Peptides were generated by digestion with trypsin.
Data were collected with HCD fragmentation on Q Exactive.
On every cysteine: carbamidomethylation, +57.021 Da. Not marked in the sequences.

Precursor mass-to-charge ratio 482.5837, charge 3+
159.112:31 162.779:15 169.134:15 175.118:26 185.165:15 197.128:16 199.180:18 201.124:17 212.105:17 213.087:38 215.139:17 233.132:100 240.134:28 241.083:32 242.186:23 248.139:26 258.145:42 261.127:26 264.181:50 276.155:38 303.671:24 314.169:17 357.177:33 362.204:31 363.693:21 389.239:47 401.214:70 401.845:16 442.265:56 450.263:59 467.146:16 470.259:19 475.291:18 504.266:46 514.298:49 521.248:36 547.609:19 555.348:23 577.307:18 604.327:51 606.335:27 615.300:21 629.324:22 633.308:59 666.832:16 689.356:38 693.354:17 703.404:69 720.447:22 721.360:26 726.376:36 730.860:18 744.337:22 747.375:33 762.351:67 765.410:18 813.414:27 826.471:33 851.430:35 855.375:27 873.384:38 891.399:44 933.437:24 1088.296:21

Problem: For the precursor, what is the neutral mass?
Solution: 1444.729 Da, where the mass equals 3 times (m/z − 1.00728).

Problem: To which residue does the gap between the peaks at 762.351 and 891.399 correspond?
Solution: The difference is 129.048, which corresponds to glutamate (E), residue mass 129.043.

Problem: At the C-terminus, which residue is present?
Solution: K (lysine).

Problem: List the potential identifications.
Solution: LKEALEEEDLEK
ID confidence: near certain

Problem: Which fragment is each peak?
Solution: 242.186 -> b2, 258.145 -> y2-H2O, 276.155 -> y2, 314.169 -> internal-EAL, 389.239 -> y3, 442.265 -> b4, 504.266 -> y4, 555.348 -> b5, 615.300 -> y5-H2O, 633.308 -> y5, 666.832 -> y11++, 744.337 -> y6-H2O, 762.351 -> y6, 873.384 -> y7-H2O, 891.399 -> y7

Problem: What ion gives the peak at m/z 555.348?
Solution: Ion: b5. m/z: 555.348. Corresponds to the first 5 residues (LKEAL), charge 1+.

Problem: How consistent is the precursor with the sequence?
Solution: Taking 482.5838 as the calculated m/z, the error equals -0.3 ppm.

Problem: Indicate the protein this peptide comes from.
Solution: Aspartate--tRNA(Asp/Asn) ligase (aspS, O67589), residues 468 to 479.